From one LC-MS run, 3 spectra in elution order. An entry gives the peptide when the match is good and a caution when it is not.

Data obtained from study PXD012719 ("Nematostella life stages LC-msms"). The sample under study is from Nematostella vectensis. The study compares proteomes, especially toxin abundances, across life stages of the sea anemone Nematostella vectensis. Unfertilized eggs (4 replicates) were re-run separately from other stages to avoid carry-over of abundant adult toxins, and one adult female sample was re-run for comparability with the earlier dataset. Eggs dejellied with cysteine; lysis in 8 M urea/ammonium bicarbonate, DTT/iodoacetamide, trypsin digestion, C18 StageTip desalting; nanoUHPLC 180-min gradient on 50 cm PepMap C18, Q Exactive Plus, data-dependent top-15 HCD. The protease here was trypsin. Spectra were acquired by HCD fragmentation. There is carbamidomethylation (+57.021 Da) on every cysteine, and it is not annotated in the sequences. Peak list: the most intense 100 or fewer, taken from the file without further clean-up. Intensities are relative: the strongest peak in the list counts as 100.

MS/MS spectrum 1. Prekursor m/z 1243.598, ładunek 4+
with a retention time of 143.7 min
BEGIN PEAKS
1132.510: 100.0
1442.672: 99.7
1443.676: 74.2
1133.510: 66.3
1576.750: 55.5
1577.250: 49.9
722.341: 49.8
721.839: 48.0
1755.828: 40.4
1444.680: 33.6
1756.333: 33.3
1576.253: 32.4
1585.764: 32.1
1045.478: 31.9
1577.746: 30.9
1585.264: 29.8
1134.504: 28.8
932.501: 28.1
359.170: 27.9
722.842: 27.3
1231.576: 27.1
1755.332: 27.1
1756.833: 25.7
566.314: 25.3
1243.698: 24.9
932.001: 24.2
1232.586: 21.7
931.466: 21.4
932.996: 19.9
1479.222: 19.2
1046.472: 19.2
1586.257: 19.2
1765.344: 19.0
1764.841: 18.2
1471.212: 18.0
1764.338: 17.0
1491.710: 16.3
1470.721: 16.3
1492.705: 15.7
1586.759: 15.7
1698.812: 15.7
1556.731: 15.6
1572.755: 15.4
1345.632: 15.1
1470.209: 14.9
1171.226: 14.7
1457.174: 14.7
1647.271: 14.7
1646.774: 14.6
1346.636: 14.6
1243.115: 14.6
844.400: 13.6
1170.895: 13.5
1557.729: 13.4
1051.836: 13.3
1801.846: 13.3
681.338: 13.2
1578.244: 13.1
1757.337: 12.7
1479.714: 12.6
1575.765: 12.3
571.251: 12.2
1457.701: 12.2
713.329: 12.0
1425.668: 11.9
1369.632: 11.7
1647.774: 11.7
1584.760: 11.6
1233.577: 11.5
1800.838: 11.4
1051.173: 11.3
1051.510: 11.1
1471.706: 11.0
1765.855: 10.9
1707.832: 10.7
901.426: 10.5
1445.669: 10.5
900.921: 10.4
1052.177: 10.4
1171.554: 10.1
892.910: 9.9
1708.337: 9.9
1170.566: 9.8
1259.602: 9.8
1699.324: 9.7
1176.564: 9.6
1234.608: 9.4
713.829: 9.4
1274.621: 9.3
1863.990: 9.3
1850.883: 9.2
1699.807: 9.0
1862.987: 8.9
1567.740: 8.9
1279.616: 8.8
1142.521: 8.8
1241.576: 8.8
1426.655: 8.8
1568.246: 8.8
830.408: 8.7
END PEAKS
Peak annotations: {"566.314": "y(4)+", "681.338": "y(5)+ +D", "844.400": "y(6)+ +Y", "1132.510": "y(9)+ +SNS", "1231.576": "y(10)+ +V", "1345.632": "y(11)+ +N", "1442.672": "y(12)+ +P", "721.839": "y(12)++", "1556.731": "y(13)+ +N", "1800.838": "y(15)+ +PF", "900.921": "y(15)++", "1584.760": "b(25)++", "1279.616": "b(31)+++", "713.329": "y(12)-NH3++", "1369.632": "b(11)-NH3+", "830.408": "b(13)-H2O++", "1470.209": "b(23)-NH3++", "1575.765": "b(25)-H2O++", "1576.253": "b(25)-NH3++", "1755.332": "b(28)-NH3++", "359.170": "int(PFN)", "571.251": "int(PDPFN)", "713.829": "y(12)-NH3++ isotope", "722.341": "y(12)++ isotope", "722.842": "y(12)++ 2nd isotope", "901.426": "y(15)++ isotope", "1133.510": "y(9)+ isotope", "1134.504": "y(9)+ 2nd isotope", "1232.586": "y(10)+ isotope", "1346.636": "y(11)+ isotope", "1443.676": "y(12)+ isotope", "1444.680": "y(12)+ 2nd isotope", "1470.721": "b(23)-NH3++ isotope", "1471.212": "b(23)-NH3++ 2nd isotope", "1471.706": "b(23)-NH3++ 3rd isotope", "1557.729": "y(13)+ isotope", "1576.750": "b(25)-NH3++ isotope", "1577.250": "b(25)-NH3++ 2nd isotope", "1577.746": "b(25)-NH3++ 3rd isotope", "1585.264": "b(25)++ isotope", "1585.764": "b(25)++ 2nd isotope", "1586.257": "b(25)++ 3rd isotope", "1755.828": "b(28)-NH3++ isotope", "1756.333": "b(28)-NH3++ 2nd isotope", "1756.833": "b(28)-NH3++ 3rd isotope", "1801.846": "y(15)+ isotope"}
Matches:
1) QKYDTDFFILDKYPLCIRPFYTMPDPFNPNVSNSYDMFIR as its M+3 isotope (probable, 85%)
Backbone bonds with an ion: 9 of 39

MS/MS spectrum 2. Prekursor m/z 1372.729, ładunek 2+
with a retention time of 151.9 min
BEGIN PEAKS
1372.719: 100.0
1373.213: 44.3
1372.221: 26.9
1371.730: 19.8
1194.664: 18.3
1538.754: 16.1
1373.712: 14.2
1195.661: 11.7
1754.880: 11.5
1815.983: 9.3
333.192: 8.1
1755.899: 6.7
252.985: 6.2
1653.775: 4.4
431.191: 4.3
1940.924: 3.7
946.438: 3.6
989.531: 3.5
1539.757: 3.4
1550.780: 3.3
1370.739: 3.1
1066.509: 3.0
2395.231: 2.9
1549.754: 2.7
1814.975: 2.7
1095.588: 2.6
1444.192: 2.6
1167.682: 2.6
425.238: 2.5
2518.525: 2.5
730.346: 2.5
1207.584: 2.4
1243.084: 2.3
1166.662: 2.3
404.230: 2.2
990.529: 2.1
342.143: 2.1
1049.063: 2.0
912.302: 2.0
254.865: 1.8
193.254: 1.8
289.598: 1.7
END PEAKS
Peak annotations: {"333.192": "y(2)+ +WK", "404.230": "y(3)+ +A", "989.531": "y(8)+", "1549.754": "y(12)+", "1095.588": "b(10)+", "1194.664": "b(11)+ +V", "1754.880": "b(15)+", "1166.662": "a(11)+", "1372.221": "parent++", "990.529": "y(8)+ isotope", "1195.661": "b(11)+ isotope", "1372.719": "parent++ isotope", "1373.213": "parent++ 2nd isotope", "1373.712": "parent++ 3rd isotope"}
Matches:
1) REPIGVCGLIVPWNYPLMMLAWK as its M+1 isotope (possible, 60%)

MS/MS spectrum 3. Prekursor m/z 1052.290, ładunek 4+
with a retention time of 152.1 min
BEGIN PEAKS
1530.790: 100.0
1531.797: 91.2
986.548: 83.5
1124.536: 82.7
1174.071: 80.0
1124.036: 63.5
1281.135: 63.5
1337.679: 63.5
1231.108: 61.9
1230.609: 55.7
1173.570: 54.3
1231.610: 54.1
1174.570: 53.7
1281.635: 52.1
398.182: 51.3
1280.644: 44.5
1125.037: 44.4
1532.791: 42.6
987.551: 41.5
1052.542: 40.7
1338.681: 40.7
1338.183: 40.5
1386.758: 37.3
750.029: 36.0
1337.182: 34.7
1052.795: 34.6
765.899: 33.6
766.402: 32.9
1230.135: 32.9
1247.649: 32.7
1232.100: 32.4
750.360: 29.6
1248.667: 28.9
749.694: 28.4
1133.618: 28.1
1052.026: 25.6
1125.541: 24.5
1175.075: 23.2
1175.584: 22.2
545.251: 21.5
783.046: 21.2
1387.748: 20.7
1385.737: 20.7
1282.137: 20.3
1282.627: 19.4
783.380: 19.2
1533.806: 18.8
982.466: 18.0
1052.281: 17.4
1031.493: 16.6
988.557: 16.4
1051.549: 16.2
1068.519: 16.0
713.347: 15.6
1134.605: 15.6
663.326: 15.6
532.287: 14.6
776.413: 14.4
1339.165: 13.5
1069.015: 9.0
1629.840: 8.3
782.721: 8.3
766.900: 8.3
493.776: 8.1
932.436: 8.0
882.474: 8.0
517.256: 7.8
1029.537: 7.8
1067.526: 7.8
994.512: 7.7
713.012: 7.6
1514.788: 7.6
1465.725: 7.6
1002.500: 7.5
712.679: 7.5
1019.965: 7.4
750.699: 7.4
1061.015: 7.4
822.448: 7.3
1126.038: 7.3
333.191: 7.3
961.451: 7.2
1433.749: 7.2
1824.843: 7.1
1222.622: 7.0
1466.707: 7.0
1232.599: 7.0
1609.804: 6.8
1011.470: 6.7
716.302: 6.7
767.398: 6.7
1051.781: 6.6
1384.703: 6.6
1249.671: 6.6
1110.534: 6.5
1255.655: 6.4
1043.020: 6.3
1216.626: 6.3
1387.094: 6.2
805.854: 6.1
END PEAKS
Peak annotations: {"333.191": "y(2)+ +WK", "532.287": "y(4)+ +QA", "663.326": "y(5)+ +M", "776.413": "y(6)+ +L", "986.548": "y(8)+ +PL", "493.776": "y(8)++", "1133.618": "y(9)+ +F", "1247.649": "y(10)+ +N", "1433.749": "y(11)+ +W", "1530.790": "y(12)+ +P", "765.899": "y(12)++", "822.448": "y(13)++ +I", "882.474": "y(23)+++", "1824.843": "b(15)+", "961.451": "b(16)++ +P", "1280.644": "b(23)++", "1337.182": "b(24)++ +I", "398.182": "int(PWN)", "545.251": "int(PWNF)", "766.402": "y(12)++ isotope", "766.900": "y(12)++ 2nd isotope", "767.398": "y(12)++ 3rd isotope", "987.551": "y(8)+ isotope", "988.557": "y(8)+ 2nd isotope", "1281.135": "b(23)++ isotope", "1281.635": "b(23)++ 2nd isotope", "1282.137": "b(23)++ 3rd isotope", "1337.679": "b(24)++ isotope", "1338.183": "b(24)++ 2nd isotope", "1338.681": "b(24)++ 3rd isotope", "1531.797": "y(12)+ isotope", "1532.791": "y(12)+ 2nd isotope", "1533.806": "y(12)+ 3rd isotope"}
Matches:
1) TIPLDGSFFCYTRHEPVGVVGQVIPWNFPLLMQAWK as its M+3 isotope (probable, 90%)
Backbone bonds with an ion: 13 of 35